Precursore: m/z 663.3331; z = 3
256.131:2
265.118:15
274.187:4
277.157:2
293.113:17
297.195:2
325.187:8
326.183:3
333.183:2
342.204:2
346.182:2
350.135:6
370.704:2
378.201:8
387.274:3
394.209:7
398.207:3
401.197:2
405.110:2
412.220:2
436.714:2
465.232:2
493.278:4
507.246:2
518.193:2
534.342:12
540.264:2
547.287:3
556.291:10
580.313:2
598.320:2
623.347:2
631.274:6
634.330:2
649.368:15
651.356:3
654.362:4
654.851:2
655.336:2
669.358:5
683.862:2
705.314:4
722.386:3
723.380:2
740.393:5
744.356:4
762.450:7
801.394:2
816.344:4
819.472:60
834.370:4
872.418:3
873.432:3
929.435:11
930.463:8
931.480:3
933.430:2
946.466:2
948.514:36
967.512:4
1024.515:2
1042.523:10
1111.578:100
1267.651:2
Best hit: IIDEC(cam)IGAGLPQVSVSAAMG
Assignment confidence: very likely
Modified residues: carbamidomethylation on C5
Calculated monoisotopic mass: 1986.9754 Da
Share of listed intensity explained: 10%
Bonds covered: 8 of 19
From protein: Biopolymer transport protein, ExbD/TolR family (MXAN_6861, Q1CX95)
Protein's organism: Myxococcus xanthus
Neutral mass: 1986.977 Da
Residues whose order the peaks leave open: I1-D3, E4-C5, P11-Q12, V13-G20
What each peak is: 342.204 is b3, 631.274 is b5, 744.356 is b6, 801.394 is b7, 872.418 is b8, 929.435 is b9, 946.466 is y10, 1024.515 is b10-H2O, 1042.523 is b10, 1267.651 is b12
Likely interfering peptide: TIYEGLDFLVR, 2+, precursor 663.36. Ions: 274.187 is y2, 378.201 is b3, 387.274 is y3, 507.246 is b4, 534.342 is y4, 649.368 is y5, 762.450 is y6, 819.472 is y7, 948.514 is y8, 1111.578 is y9

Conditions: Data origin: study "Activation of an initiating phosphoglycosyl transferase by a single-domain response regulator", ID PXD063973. Sample from Myxococcus xanthus DK 1622. Experimental condition: strain: DK1622 background; material: cells. Digestion was done with trypsin. Instrument: Orbitrap Exploris 480; fragmentation: HCD.